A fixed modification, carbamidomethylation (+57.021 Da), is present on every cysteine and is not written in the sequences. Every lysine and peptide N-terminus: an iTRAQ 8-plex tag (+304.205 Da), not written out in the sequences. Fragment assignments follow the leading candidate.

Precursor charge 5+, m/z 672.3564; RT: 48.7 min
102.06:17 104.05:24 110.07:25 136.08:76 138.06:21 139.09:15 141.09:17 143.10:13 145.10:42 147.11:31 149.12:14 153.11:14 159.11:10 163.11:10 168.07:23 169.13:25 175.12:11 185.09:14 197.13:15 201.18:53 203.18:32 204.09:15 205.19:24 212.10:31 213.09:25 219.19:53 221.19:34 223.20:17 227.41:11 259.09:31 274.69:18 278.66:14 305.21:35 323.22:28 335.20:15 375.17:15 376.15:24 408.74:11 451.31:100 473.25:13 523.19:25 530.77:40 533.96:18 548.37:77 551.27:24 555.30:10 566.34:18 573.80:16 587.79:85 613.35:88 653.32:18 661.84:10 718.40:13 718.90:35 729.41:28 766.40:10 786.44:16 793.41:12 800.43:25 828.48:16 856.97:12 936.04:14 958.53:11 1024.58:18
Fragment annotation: 451.31 y1, 566.34 y2, 729.41 y3, 828.48 y4, 1024.58 y6, 551.27 b2, 793.41 b4, 613.35 b5^2, 718.90 b7^2, 800.43 b8^2, 856.97 b9^2, 375.17 int(PNY), 102.06 E immonium, 104.05 M immonium, 136.08 Y immonium, 305.21 cleaved tag
Peptide candidates:
1. MDLEKPNYIVPDYM[+15.9949]PVVYDK (90%)
Precursor error: -10.4 ppm
Intensity explained: 33%
Cleavages seen: 11 of 19
Measured neutral mass: 3356.746 Da
Order not shown by the fragments: M1-D2, L3-E4, P6-N7, V10-M14, P15-V16

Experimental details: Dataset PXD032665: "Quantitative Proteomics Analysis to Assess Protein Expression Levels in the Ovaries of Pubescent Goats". Taxonomy: Capra hircus. Experimental condition: strain: Anhui white goat; material: ovary; itraq mix: prepubertal and pubertal ovaries. Digestion: trypsin. Data were collected on Q Exactive HF.